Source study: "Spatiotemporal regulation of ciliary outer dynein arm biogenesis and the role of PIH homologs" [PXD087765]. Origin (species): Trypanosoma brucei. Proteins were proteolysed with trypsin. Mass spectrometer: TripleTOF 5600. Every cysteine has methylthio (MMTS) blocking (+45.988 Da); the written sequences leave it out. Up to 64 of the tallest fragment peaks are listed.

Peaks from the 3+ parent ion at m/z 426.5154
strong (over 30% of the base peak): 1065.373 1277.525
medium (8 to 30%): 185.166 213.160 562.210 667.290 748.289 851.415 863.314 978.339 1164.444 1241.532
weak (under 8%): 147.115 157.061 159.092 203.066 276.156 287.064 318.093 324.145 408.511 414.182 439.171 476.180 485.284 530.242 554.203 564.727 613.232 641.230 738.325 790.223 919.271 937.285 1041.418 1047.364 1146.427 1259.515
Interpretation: LVSDDWHCEK
Conf.: almost certain
Mods: only the fixed ones | Precursor error: +2.1 ppm | Matched intensity: 81% | Bonds covered: 8 of 9 | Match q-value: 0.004 | From protein: RanBP2-type domain-containing protein (Tb10.70.1120, Q38B22) | Measured neutral mass: 1276.524 Da | Order taken from the database: H7-C8
Annotation: y1 (147.12), imm W (159.09), a2 (185.17), internal SD (203.07), b2 (213.16), y2 (276.16), internal HC (287.06), internal SDD (318.09), internal WH (324.15), internal DWH (439.17), b5 (530.24), internal DDWH (554.20), y4 (562.21), y5 (748.29), y6 (863.31), y7 (978.34), y8-H2O (1047.36), y8 (1065.37), y9-H2O (1146.43), y9 (1164.44), parent (1277.53)